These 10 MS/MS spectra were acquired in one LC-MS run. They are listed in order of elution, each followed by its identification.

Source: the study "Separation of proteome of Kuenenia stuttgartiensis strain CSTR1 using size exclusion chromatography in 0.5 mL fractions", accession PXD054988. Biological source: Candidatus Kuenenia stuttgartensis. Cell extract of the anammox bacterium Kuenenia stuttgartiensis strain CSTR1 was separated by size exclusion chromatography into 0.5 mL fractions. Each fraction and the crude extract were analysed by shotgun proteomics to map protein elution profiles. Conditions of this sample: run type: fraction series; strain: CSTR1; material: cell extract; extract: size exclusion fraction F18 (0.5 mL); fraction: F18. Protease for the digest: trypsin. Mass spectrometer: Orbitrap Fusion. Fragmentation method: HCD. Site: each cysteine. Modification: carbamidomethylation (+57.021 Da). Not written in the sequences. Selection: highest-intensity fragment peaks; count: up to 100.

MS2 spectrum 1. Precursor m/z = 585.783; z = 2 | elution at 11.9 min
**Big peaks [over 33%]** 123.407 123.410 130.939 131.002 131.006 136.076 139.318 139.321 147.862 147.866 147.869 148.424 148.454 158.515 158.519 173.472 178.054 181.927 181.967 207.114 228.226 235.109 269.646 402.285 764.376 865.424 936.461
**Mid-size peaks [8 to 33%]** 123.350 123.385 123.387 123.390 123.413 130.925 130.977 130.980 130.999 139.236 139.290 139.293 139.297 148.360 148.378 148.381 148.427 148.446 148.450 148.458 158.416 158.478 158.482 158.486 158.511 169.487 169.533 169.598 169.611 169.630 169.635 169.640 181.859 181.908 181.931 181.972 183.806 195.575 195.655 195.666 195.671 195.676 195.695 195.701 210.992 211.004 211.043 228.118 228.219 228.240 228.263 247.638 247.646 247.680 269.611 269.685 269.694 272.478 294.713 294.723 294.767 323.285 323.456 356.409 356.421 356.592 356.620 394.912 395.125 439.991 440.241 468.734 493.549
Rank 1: YAATCSDVRK (strong, 90%)
Formula: C48H79N15O17S; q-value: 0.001
What each peak is: 936.461 y8 | 207.114 a2 | 235.109 b2 | 136.076 immonium Y | 764.376 y6 | 865.424 y7 | 402.285 y3 | 468.734 y8++

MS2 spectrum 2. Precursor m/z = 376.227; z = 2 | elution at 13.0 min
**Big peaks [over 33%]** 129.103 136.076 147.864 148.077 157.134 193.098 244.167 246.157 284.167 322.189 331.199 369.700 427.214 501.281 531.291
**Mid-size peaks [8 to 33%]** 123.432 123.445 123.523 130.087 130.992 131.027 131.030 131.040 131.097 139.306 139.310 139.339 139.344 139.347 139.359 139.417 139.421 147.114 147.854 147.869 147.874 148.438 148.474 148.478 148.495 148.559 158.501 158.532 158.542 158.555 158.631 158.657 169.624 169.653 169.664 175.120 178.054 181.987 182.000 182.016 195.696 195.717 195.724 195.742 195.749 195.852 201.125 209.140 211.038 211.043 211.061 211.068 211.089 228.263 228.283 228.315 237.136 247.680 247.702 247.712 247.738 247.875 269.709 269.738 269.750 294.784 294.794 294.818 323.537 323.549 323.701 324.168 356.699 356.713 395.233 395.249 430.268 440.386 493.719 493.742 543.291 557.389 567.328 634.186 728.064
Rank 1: ALHVSPK (strong, 90%)
Formula: C34H58N10O9; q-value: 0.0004
What each peak is: 284.167 y5++ | 129.103 y1-H2O | 244.167 y2 | 157.134 a2 | 331.199 y3 | 322.189 b3 | 147.114 y1 | 130.087 y1-NH3 | 567.328 y5 | 430.268 y4

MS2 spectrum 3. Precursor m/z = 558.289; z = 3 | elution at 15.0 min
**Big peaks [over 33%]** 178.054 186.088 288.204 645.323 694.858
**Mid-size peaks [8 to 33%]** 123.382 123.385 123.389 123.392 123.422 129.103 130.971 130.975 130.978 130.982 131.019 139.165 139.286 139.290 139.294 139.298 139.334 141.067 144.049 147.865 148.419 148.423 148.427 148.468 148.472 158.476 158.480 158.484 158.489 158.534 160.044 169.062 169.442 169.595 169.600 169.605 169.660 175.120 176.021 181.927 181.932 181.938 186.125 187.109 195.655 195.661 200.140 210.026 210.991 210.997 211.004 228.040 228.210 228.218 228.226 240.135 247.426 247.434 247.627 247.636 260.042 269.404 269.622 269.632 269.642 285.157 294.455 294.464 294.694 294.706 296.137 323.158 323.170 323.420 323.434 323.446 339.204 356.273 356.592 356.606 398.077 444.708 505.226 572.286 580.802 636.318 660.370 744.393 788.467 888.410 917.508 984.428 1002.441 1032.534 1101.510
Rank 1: ANVVEQDEKEKDLR (very strong, 99%)
Formula: C69H117N21O27; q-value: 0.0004
What each peak is: 288.204 y2 | 186.088 b2 | 694.858 y11++ | 645.323 y10++ | 744.393 y12++ | 636.318 y10-H2O++ | 285.157 b3 | 169.062 b2-NH3 | 580.802 y9++ | 917.508 y7 | 660.370 y5 | 1032.534 y8 | 788.467 y6 | 175.120 y1 | 572.286 y9-NH3++

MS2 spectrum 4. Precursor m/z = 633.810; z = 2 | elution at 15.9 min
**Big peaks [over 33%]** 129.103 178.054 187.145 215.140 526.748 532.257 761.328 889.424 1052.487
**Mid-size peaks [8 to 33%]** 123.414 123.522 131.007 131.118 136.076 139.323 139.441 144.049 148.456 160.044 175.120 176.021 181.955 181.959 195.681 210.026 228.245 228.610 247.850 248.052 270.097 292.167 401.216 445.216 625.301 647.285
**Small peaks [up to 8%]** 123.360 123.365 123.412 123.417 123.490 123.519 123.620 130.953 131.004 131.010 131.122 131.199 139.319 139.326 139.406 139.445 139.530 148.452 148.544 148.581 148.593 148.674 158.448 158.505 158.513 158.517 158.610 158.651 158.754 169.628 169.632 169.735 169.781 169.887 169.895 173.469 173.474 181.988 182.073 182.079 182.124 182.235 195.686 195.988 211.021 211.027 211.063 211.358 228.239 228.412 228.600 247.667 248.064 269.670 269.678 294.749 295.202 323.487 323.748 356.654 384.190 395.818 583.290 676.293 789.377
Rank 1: TLYKNDMPER (very strong, 99%)
Formula: C54H87N15O18S; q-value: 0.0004
What each peak is: 761.328 y6 | 187.145 a2 | 1052.487 y8 | 532.257 y4 | 889.424 y7 | 526.748 y8++ | 215.140 b2 | 136.076 immonium Y | 292.167 int. YK | 445.216 y7++ | 401.216 y3 | 647.285 y5 | 175.120 y1 | 625.301 p-NH3++ | 384.190 y3-NH3 | 583.290 y9++

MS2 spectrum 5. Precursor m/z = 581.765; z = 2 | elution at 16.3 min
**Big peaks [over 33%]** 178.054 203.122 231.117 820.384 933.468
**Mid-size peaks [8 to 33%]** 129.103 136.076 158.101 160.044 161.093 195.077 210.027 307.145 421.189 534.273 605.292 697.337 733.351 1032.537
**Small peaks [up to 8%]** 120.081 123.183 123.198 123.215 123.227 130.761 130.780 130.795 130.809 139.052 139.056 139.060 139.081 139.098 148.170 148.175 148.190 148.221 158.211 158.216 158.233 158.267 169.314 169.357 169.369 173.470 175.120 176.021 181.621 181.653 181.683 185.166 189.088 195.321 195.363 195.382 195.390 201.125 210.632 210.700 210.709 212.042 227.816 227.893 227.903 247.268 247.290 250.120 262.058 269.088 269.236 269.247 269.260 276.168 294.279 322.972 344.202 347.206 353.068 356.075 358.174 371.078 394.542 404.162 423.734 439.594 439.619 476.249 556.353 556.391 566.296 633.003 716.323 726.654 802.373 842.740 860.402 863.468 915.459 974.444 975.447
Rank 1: TSNYYINCK (strong, 90%)
Formula: C50H75N13O17S; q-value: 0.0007
What each peak is: 421.189 y3 | 697.337 y5 | 534.273 y4 | 129.103 y1-H2O | 307.145 y2 | 161.093 a2 | 136.076 immonium Y | 189.088 b2 | 860.402 y6 | 975.447 y7 iso1 | 974.444 y7 | 404.162 y3-NH3

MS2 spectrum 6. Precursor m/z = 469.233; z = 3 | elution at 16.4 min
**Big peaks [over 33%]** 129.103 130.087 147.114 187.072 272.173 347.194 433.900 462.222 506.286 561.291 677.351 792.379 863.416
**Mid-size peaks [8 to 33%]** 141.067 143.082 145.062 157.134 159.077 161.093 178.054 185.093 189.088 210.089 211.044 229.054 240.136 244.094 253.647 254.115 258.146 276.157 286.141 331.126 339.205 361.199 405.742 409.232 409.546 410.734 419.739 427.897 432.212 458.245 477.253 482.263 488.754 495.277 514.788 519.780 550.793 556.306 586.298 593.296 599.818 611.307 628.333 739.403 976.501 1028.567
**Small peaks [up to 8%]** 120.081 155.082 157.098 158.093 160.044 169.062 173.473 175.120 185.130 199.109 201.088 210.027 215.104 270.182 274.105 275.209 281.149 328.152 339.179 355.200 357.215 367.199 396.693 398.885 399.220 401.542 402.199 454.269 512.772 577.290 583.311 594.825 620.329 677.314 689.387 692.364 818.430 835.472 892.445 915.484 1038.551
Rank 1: SGEGVLADGNPHPR (very strong, 99%)
Formula: C58H92N20O21; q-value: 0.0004
What each peak is: 506.286 y4 | 863.416 y8 | 792.379 y7 | 272.173 y2 | 677.351 y6 | 145.062 b2 | 432.212 y8++ | 253.647 y4++ | 976.501 y9 | 488.754 y9++ | 331.126 b4 | 244.094 int. GEG | 286.141 int. EGV | 409.232 y3 | 396.693 y7++ | 620.329 y5 | 274.105 b3 | 339.179 y6++ | 158.093 y1-NH3 | 175.120 y1 | 270.182 int. GVL

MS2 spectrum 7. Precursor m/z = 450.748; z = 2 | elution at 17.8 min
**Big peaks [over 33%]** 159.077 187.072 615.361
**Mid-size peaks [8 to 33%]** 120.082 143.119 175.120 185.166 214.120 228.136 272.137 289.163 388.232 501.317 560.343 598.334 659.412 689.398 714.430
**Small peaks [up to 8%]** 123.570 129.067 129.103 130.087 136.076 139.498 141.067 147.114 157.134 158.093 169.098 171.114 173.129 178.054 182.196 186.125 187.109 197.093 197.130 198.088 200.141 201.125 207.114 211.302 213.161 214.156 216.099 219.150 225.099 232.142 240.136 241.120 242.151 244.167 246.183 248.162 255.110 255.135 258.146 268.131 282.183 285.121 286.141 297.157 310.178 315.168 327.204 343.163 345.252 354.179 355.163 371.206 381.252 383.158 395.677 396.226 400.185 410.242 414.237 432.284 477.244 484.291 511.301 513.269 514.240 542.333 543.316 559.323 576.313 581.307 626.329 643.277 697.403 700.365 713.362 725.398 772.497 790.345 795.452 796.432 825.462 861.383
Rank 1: DAVNLVNR (very strong, 99%)
Formula: C37H65N13O13; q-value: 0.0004
What each peak is: 615.361 y5 | 159.077 a2 | 187.072 b2 | 388.232 y3 | 501.317 y4 | 714.430 y6 | 175.120 y1 | 598.334 y5-NH3 | 289.163 y2 | 185.166 int. LV-CO | 214.120 int. VN | 272.137 y2-NH3 | 143.119 int. AV-CO | 228.136 int. NL | 327.204 int. VNL | 213.161 int. LV | 697.403 y6-NH3 | 286.141 b3 | 200.141 int. NL-CO | 371.206 y3-NH3 | 158.093 y1-NH3 | 258.146 a3 | 400.185 b4 | 171.114 int. AV | 484.291 y4-NH3 | 268.131 b3-H2O | 186.125 int. VN-CO | 513.269 b5 | 383.158 b4-NH3

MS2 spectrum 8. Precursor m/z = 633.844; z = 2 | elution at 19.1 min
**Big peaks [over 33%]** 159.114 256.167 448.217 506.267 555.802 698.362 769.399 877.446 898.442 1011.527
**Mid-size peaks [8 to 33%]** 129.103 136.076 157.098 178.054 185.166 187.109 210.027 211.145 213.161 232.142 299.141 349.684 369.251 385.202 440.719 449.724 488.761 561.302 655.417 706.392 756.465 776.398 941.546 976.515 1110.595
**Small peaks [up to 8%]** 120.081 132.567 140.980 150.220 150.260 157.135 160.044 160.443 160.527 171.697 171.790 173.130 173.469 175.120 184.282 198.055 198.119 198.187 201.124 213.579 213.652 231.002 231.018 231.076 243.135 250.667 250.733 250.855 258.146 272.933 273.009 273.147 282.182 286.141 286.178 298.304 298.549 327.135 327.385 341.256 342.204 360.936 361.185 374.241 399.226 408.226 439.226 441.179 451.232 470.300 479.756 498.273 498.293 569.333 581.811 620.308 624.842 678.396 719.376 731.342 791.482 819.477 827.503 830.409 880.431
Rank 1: GVVLEAHLSEGR (very strong, 99%)
Formula: C54H91N17O18; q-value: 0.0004
What each peak is: 898.442 y8 | 769.399 y7 | 1011.527 y9 | 256.167 b3 | 698.362 y6 | 506.267 y9++ | 555.802 y10++ | 448.217 y4 | 561.302 y5 | 129.103 a2 | 1110.595 y10 | 157.098 b2 | 232.142 y2 | 349.684 y6++ | 385.202 y7++ | 449.724 y8++ | 185.166 int. VL-CO | 213.161 int. VL | 706.392 b7 | 369.251 b4 | 440.719 y8-H2O++ | 819.477 b8 | 880.431 y8-H2O | 624.842 p-H2O++ | 470.300 a5 | 201.124 int. LS | 569.333 b6 | 678.396 a7 | 243.135 int. LE | 175.120 y1 | 361.185 y3 | 498.293 b5 | 342.204 int. VLE | 173.130 int. LS-CO | 451.232 int. LEAH | 341.256 a4 | 791.482 a8

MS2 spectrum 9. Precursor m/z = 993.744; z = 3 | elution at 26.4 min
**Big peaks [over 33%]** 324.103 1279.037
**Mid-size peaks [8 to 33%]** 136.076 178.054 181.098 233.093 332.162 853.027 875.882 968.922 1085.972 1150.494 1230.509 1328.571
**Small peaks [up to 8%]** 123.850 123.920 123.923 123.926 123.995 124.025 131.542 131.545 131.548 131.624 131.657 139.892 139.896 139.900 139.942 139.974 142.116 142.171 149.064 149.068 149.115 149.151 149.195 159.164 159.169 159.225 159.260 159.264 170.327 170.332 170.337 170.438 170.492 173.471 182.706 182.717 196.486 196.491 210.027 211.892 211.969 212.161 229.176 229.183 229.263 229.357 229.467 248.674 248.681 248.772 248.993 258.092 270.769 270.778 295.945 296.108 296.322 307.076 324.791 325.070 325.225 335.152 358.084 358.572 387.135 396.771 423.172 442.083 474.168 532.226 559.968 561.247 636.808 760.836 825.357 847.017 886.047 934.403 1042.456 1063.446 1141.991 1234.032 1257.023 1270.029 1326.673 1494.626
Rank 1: YCVPCESFWTETQLDEGRCPECR (very strong, 99%)
Formula: C124H183N35O43S4; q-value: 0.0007
What each peak is: 1279.037 y20++ | 324.103 b2 | 853.027 y20+++ | 1085.972 y17++ | 1328.571 y21++ | 1230.509 y19++ | 136.076 immonium Y | 1150.494 y18++ | 968.922 y15++ | 875.882 y14++ | 1063.446 y8 | 423.172 b3 | 296.108 a2 | 1042.456 y16++ | 387.135 int. PCE | 335.152 y2 | 258.092 int. PC | 1270.029 y20-H2O++ | 561.247 y4 | 886.047 y21+++ | 760.836 y12++ | 934.403 y7 | 532.226 y8++ | 825.357 y13++ | 1141.991 y18-NH3++ | 474.168 int. PCES

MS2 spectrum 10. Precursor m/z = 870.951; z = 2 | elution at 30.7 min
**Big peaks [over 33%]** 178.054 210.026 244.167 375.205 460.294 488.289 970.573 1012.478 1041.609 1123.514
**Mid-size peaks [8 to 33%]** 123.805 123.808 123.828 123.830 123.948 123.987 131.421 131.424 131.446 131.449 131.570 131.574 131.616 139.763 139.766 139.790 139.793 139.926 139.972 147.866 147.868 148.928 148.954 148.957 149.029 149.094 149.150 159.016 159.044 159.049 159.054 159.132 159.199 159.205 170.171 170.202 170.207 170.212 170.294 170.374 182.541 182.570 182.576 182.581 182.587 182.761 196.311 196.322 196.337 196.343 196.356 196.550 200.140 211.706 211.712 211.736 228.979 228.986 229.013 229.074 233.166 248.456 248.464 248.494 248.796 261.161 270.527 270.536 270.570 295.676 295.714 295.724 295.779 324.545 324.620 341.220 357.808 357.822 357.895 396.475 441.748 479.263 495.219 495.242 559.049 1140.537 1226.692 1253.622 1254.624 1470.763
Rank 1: LFNLIQPDSAYFGQK (strong, 90%)
Formula: C82H121N19O23; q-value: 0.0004
What each peak is: 1012.478 y9 | 375.205 b3 | 1123.514 y10-NH3 | 488.289 b4 | 460.294 a4 | 261.161 b2 | 1254.624 y11 iso1 | 1140.537 y10 | 479.263 y4 | 233.166 a2 | 1253.622 y11